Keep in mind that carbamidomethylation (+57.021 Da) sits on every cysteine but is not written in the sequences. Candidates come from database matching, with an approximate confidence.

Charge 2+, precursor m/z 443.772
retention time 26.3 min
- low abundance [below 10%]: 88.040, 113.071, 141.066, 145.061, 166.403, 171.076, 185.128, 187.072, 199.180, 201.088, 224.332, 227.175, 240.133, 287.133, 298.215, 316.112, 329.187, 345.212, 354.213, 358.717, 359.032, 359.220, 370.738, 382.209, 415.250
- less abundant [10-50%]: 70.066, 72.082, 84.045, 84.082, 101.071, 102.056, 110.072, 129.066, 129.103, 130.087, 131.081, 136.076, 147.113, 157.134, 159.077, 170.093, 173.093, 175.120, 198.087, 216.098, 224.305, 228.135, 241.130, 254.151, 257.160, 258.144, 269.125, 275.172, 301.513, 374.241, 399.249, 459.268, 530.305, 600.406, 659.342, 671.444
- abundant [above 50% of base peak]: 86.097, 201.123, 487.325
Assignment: AGSAILVQK
Posterior probability: 99%
Protein: ABC transporter substrate-binding protein (OGH68_24620, A0ABY6IDS4)
Position in protein: 160-168
Measured neutral mass: 885.529 Da
Order not shown by the fragments: A1-G2
Identified fragments:
immonium L/I: 86.10
y(4): 487.33
y(3): 374.24
b(3)-H2O: 198.09
b(2): 129.07
y(2)-NH3: 258.14
y(5): 600.41
y(1)-H2O: 129.10
y(2): 275.17
internal SA-CO: 131.08
a(2): 101.07
y(1): 147.11
b(4)-H2O: 269.13
y(2)-H2O: 257.16
internal SA: 159.08
b(3): 216.10
immonium V: 72.08
y(8)-H2O²⁺: 399.25
internal VQ: 228.14
immonium K-NH3: 84.08
y(6): 671.44
immonium Q-NH3: 84.05
y(1)-NH3: 130.09
internal AI-CO: 157.13
internal SA-H2O: 141.07
internal IL: 227.18
internal GS: 145.06
b(4): 287.13
y(7)-H2O²⁺: 370.74
internal AIL: 298.22
b(5)-H2O: 382.21
internal AI: 185.13
internal IL-CO: 199.18

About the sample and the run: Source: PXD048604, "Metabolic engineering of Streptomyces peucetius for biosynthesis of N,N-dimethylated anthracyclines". The origin of the sample is Streptomyces peucetius subsp. caesius. The proteins were cleaved with trypsin. Setup: Q Exactive HF, HCD.